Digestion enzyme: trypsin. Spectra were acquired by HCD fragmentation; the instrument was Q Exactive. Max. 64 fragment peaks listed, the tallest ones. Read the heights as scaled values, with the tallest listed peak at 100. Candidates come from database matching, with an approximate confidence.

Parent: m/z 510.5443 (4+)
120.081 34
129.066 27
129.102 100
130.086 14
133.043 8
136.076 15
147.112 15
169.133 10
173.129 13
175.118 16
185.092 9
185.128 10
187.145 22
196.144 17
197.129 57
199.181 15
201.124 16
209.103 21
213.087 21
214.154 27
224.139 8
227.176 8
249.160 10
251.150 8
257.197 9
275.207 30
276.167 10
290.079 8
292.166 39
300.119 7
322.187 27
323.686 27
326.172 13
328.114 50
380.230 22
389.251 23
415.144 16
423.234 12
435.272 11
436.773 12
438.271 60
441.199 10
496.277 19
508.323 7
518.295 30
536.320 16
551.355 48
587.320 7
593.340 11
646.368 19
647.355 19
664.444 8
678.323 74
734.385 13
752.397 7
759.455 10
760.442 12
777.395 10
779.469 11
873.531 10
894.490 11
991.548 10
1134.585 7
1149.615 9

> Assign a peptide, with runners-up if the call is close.
1) QITIAHIIASPDDIIYKK [99%]

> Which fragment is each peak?
129.10 [y1-H2O], 130.09 [y1-NH3], 136.08 [imm(Y)], 147.11 [y1], 214.15 [a2], 224.14 [b2-H2O], 257.20 [y2-H2O], 275.21 [y2], 300.12 [int. SPD], 322.19 [int. IAH], 323.69 [b6-H2O++], 326.17 [b3-NH3], 328.11 [int. PDD], 380.23 [b7-H2O++], 415.14 [int. SPDD], 423.23 [int. TIAH], 435.27 [int. IAHI], 436.77 [b8-H2O++], 438.27 [y3], 441.20 [int. PDDI], 496.28 [y8++], 551.36 [y4], 646.37 [b6-H2O], 647.36 [b6-NH3], 664.44 [y5], 759.46 [b7-H2O], 760.44 [b7-NH3], 779.47 [y6], 873.53 [b8-NH3], 894.49 [y7], 991.55 [y8], 1149.62 [y10]
Probably co-isolated: DKLFFTVC(cam)EITR (3+, m/z 510.27): 175.12 [y1], 276.17 [y2], 389.25 [y3], 518.30 [y4], 678.32 [y5], 752.40 [b6], 777.40 [y6]